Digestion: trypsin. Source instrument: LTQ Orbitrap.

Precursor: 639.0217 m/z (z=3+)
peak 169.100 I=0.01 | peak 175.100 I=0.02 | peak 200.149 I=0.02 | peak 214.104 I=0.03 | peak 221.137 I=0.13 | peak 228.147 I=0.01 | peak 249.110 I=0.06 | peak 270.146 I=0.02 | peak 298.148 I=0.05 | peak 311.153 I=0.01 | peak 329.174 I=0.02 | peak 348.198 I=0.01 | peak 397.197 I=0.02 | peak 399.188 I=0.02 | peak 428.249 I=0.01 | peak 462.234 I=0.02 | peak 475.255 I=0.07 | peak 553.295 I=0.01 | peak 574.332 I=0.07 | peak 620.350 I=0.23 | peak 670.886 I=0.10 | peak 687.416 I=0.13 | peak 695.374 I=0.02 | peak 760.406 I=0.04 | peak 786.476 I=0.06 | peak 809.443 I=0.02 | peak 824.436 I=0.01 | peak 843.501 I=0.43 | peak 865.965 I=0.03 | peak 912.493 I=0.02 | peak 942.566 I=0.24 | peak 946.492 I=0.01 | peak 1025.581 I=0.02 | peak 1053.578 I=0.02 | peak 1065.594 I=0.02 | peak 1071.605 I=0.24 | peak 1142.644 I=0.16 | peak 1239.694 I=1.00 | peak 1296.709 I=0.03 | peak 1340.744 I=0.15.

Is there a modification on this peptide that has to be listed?
No reportable modification.

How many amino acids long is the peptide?
It has 18 residues.

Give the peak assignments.
- 475.255: y4
- 574.332: y5 +V
- 687.416: y6 +L
- 786.476: y7 +V
- 843.501: y8 +G
- 942.566: y9 +V
- 1071.605: y10 +E
- 1142.644: y11 +A
- 1239.694: y12 +P
- 620.350: y12++
- 1340.744: y13 +T
- 670.886: y13++
- 462.234: b4
- 1053.578: y10-H2O
- 428.249: internal VNIT
- 553.295: internal PAEVGV

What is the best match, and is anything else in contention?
{"TFVNITPAEVGVLVGKDR": "99%"}

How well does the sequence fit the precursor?
Error in ppm: -7.4 (calculated m/z 639.0264).

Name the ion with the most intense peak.
m/z: 1239.694 | Ion: y12 | Description: the last 12 residues (PAEVGVLVGKDR), charge 1+

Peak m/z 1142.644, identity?
m/z 1142.644: y11, the last 11 residues (AEVGVLVGKDR), charge 1+.